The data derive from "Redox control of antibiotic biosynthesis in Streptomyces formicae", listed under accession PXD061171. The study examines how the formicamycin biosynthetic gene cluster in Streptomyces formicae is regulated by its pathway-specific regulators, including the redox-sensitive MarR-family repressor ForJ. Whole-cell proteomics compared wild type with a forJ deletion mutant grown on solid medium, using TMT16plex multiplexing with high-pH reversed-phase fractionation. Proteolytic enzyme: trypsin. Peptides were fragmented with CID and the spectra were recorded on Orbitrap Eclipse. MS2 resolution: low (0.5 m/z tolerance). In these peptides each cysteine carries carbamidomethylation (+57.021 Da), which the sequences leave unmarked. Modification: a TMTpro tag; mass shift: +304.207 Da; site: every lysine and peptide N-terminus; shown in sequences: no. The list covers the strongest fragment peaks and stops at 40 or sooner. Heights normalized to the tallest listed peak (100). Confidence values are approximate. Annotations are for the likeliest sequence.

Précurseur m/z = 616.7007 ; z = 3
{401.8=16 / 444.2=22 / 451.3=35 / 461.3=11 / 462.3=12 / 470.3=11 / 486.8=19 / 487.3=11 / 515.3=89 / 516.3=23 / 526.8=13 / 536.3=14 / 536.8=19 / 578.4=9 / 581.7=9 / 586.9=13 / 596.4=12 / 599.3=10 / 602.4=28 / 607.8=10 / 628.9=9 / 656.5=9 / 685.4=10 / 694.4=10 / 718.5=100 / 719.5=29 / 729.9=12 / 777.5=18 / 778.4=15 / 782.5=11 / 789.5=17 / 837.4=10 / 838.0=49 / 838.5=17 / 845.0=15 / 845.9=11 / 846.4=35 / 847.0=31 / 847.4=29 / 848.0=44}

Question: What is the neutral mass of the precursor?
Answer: Subtract 1.00728 from the m/z and multiply the result by 3: 1847.080 Da.

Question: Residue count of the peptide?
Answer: It contains 14 residues.

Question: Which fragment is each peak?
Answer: b4(2+) 401.8; y4-H2O 444.2; b5(2+) 451.3; b1 461.3; y4 462.3; b6(2+) 486.8; b7(2+) 536.3; b8(2+) 586.9; b3-NH3 656.5; y13(2+) or b10(2+) 694.4; y7 777.5; b13(2+) 838.0

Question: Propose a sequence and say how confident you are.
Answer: RIVEVAVTTLATDR
Posterior probability: 99%

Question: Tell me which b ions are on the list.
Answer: b1, b4, b5, b6, b7, b8 and b13.

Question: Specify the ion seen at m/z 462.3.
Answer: m/z 462.3, ion y4, the last 4 residues (ATDR), charge 1+.

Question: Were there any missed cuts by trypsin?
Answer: Cleavage did not occur after R1; the total is 1.